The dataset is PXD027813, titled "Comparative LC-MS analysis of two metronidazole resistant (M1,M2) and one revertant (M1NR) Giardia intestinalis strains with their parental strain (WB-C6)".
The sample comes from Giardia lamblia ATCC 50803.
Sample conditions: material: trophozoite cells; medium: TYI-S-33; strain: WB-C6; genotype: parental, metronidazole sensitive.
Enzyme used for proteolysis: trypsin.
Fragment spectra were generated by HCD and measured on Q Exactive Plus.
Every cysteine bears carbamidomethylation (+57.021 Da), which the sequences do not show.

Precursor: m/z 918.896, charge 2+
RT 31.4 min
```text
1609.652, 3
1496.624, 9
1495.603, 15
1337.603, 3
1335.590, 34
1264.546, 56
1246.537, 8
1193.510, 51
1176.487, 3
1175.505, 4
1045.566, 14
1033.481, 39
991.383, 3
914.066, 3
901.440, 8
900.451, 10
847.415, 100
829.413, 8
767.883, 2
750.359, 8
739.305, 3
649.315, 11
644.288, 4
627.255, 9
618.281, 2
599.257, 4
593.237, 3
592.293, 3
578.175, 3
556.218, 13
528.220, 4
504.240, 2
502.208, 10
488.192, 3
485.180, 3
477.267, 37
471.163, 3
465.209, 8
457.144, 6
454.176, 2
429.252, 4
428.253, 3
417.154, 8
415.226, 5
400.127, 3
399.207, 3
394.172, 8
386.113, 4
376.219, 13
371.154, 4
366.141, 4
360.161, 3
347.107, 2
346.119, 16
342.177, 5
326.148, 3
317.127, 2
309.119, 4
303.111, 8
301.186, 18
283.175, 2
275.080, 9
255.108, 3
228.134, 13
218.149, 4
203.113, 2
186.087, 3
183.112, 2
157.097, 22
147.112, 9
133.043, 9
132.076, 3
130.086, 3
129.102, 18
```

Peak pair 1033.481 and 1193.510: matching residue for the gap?
For a gap of 160.029, the match is cysteine (C) with carbamidomethylation, with residue mass 160.031.

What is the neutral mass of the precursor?
Multiplying (m/z − 1.00728) by 2 gives a neutral mass of 1835.777 Da.

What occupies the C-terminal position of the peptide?
K (lysine).

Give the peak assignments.
ion	m/z
y9	847.415
y13	1264.546
y12	1193.510
y11	1033.481
y5	477.267
y14	1335.590
b2	157.097
y3-H2O	301.186
a2	129.102
int(ANC)	346.119
y15	1495.603
y4	376.219
b6-NH3	556.218
b3	228.134
y7	649.315
b5	502.208
int(NC)	275.080
b7-NH3	627.255
y1	147.112
imm C(cam)	133.043
int(CAA)	303.111
y8	750.359
int(ANCA)	417.154
y13-H2O	1246.537
b4	342.177
y12-H2O	1175.505
y2	218.149
b7	644.288
int(PTGD)	371.154
int(AN)	186.087
y12-NH3	1176.487
y15-H2O++	739.305
b5-NH3	485.180
y1-NH3	130.086
y6	592.293
y16	1609.652

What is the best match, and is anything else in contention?
GVANCAACDAPTGDTGTAK
Reliability: 99%

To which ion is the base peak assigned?
That's y9 at m/z 847.415, in other words the last 9 residues (PTGDTGTAK), charge 1+.

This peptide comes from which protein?
VSP (GL50803_00113357, A0A644F7F2, Giardia intestinalis), residues 193 to 211.

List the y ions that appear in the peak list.
y1, y2, y4, y5, y6, y7, y8, y9, y11, y12, y13, y14, y15 and y16.